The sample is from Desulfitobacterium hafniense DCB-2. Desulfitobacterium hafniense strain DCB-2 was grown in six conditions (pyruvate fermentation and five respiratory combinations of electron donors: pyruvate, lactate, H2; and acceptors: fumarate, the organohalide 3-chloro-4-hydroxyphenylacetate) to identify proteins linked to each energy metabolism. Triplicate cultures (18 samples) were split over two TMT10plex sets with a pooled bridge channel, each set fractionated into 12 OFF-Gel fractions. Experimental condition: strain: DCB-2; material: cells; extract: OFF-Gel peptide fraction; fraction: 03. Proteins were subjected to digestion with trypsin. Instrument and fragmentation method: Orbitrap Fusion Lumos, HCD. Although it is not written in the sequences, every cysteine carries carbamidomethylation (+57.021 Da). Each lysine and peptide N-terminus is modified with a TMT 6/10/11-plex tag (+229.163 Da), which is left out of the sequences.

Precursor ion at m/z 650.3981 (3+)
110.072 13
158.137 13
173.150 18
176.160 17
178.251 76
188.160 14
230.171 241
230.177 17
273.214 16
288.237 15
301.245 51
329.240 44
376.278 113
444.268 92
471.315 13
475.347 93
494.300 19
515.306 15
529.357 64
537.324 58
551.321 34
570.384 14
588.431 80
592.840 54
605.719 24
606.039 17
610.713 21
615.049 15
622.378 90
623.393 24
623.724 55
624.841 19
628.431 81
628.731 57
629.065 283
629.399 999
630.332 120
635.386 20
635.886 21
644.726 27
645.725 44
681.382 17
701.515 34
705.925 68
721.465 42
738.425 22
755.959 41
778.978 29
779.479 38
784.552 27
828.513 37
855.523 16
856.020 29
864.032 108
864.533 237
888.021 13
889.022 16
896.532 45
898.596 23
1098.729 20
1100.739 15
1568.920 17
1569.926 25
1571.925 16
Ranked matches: {"VDADKNM(+15.99)ILVK": "99%"}
Mods: oxidation on M7 | Monoisotopic mass: 1948.1636 Da | Precursor error: +4.6 ppm | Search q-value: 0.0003 | Neutral mass: 1948.172 Da | Order not fixed by the main ion series: none
Identified fragments: 230.171 -> cleaved tag | 301.245 -> a1 | 329.240 -> b1 | 376.278 -> y1 | 444.268 -> b2 | 475.347 -> y2 | 494.300 -> b5(2+) | 515.306 -> b3 | 551.321 -> b6(2+) | 588.431 -> y3 | 624.841 -> b7(2+) | 629.065 -> parent-CH4SO(3+) | 630.332 -> b4 | 644.726 -> parent-NH3(3+) | 681.382 -> b8(2+) | 701.515 -> y4 | 784.552 -> y5-CH4SO | 898.596 -> y6-CH4SO